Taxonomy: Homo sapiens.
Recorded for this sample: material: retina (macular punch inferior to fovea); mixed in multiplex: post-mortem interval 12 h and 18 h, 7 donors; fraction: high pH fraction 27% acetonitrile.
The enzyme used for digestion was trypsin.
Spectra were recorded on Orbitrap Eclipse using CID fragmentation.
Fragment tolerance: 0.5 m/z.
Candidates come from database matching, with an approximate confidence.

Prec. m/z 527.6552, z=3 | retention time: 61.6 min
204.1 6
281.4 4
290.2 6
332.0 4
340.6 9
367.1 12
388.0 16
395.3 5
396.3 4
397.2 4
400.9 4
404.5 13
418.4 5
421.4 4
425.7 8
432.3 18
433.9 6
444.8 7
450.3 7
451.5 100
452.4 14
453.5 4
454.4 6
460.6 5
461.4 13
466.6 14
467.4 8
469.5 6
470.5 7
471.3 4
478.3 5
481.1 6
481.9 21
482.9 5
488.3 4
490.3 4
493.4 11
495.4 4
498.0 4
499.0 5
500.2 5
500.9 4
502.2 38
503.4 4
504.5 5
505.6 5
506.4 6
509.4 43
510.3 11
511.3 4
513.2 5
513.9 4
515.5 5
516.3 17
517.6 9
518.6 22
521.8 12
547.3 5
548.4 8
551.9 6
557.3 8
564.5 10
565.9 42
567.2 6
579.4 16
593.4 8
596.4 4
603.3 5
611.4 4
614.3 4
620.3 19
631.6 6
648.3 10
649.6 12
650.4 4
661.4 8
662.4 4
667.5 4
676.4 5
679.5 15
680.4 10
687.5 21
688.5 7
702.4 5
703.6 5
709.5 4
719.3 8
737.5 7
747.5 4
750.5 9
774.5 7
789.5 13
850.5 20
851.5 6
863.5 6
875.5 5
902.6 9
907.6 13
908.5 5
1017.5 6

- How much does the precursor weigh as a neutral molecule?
  Using (m/z − 1.00728) × 3, the mass is 1579.944 Da.

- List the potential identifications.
  - [TMTpro]-EINLQDIK[TMTpro] (prob. 99%)

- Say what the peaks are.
  b4++ = 388.0; y4++ = 404.5; y1 = 451.5; y1 isotope = 452.4; b6++ = 509.4; y6++ = 517.6; parent-H2O+++ = 521.8; y2 = 564.5; b7++ = 565.9; y3 = 679.5; b4 = 774.5; b5 = 902.6; b6 = 1017.5

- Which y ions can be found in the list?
  y1, y2, y3, y4 and y6.